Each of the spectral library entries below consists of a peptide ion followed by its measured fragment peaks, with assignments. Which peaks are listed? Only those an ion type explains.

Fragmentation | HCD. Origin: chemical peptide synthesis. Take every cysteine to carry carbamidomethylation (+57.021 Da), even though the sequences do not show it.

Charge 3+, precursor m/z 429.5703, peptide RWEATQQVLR
175.119 16 y1
288.203 30 y2
313.655 24 b5-18(2+)
322.662 13 b5(2+)
377.685 22 b6-18(2+)
387.271 54 y3
423.572 18 prec-18(3+)
423.895 26 prec-17(3+)
472.230 32 b3
498.304 8 y4-17
515.331 100 y4
543.267 68 b4
626.306 21 b5-18
643.392 27 y5
744.441 5 y6
772.373 15 b6
900.433 6 b7
Conf.: almost certain

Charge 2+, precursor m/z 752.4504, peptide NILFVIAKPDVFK
120.081 8 Imm-F
129.102 11 y1-18
130.086 4 y1-17
147.113 10 y1
200.139 100 a2
219.149 4 internal FV-28
228.134 91 b2
233.165 7 internal LF-28
247.144 5 internal FV
261.160 16 internal LF
294.181 12 y2
312.155 7 internal PDV
313.223 9 a3
323.207 3 b3-18
324.191 2 b3-17
341.218 70 b3
360.228 16 internal LFV
393.250 9 y3
471.259 3 b4-17
473.312 4 internal ILFV
488.287 25 b4
508.276 2 y4
508.810 8 y9(2+)
559.362 6 a5
570.329 4 b5-17
582.345 13 y10(2+)
587.355 16 b5
605.329 65 y5
638.887 22 y11(2+)
695.427 2 y12(2+)
715.414 2 y6-18
733.425 23 y6
804.461 42 y7
917.546 55 y8
1016.614 43 y9
1111.648 2 b10
1163.682 47 y10
1276.767 25 y11
Conf.: almost certain